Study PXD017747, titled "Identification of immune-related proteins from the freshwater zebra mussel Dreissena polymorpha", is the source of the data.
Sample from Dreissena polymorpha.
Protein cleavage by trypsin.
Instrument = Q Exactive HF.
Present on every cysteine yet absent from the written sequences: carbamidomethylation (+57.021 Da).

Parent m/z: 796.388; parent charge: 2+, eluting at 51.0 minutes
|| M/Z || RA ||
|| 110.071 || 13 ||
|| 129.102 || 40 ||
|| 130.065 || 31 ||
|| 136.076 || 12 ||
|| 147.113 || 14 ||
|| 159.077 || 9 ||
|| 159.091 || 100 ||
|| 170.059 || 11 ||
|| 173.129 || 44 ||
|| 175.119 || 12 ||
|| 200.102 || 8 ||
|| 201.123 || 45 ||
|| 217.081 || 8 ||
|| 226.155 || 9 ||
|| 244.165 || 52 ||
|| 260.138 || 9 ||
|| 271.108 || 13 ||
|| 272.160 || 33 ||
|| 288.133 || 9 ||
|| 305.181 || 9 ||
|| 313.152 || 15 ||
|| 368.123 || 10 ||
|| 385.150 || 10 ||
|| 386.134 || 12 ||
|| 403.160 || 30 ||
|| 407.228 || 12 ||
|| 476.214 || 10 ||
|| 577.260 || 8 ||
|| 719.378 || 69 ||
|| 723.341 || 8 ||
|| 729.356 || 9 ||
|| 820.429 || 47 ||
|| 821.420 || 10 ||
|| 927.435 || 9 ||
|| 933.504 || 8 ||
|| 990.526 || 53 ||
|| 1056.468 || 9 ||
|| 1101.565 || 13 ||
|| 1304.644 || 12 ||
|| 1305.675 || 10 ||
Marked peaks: 147.113 (y1) | 244.165 (y2) | 407.228 (y3) | 719.378 (y6) | 820.429 (y7) | 933.504 (y8) | 990.526 (y9) | 1304.644 (y12) | 288.133 (b2) | 403.160 (b3) | 129.102 (y1-H2O) | 226.155 (y2-H2O) | 1101.565 (y10-NH3) | 385.150 (b3-H2O) | 260.138 (a2) | 200.102 (internal-AQ) | 217.081 (internal-TD) | 272.160 (internal-GIT) | 313.152 (internal-TPN) | 476.214 (internal-PNTY) | 136.076 (imm. Y) | 159.091 (imm. W)
Sequence: WTDAQGITPNTYPK
Confidence in the match: secure
Modifications: none | Calculated monoisotopic mass: 1590.7678 Da | Bond coverage: 9 of 13 | Taxon: Dreissena polymorpha | Neutral mass: 1590.761 Da | Order not fixed by the main ion series: W1-T2, A4-Q5, P9-T11